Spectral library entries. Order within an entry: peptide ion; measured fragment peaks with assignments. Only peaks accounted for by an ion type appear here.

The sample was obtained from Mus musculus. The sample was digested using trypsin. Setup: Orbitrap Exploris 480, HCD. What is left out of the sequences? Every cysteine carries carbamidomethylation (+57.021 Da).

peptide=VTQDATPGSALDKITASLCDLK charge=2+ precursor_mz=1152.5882
129.1020 17 y1-H2O
147.1126 16 y1
183.1126 10 b2-H2O
201.1232 14 b2
230.1130 17 internal TQ
244.0925 23 internal QD
260.1965 33 y2
288.1179 11 internal DAT
311.1716 17 b3-H2O
315.1282 15 internal QDA
345.1395 31 internal TQD
375.2242 14 y3
387.1872 10 internal SALD
416.1767 30 internal TQDA
444.2082 30 b4
487.2506 13 a5
497.2367 13 b5-H2O
515.2459 20 b5
535.2532 29 y4
541.2604 25 internal PGSALD
598.2817 31 b6-H2O
616.2933 22 b6
735.3699 30 y6
806.4080 26 y7
844.9473 71 y16^2+
895.4717 18 y17^2+
907.4538 53 y8
930.9879 10 y18^2+
1020.5375 25 y9
1143.5878 13 prec-H2O^2+
1148.6311 30 y10
1263.6599 21 y11
1376.7482 16 y12
1447.7809 12 y13
1591.8378 10 y15
1670.8848 10 y16-H2O
1688.8967 100 y16
P(correct): 99%

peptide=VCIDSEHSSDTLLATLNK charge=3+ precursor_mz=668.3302
110.0712 54 Imm-H
129.1021 72 y1-H2O
130.0860 16 y1-NH3
133.0428 23 Imm-C(cam)
147.1127 28 y1
187.1443 15 internal TL-CO
215.1383 15 internal TL
229.1200 11 internal ID
232.1111 39 a2
243.1449 10 y2-H2O
244.1281 25 y2-NH3
246.1266 52 internal CI-CO
260.1061 100 b2
261.1554 87 y2
274.1218 11 internal CI
354.1408 9 internal SEH
374.2394 33 y3
389.1487 12 internal CID
469.1670 11 internal DSEH
475.2871 48 y4
546.3240 59 y5
650.3505 26 y12^2+
659.4094 43 y6
806.8947 11 y15-H2O^2+
815.8979 25 y15^2+
943.9500 10 y17-NH3^2+
952.4573 23 y17^2+
1075.5931 28 y10
1162.6302 36 y11
1299.6859 12 y12
P(correct): 99%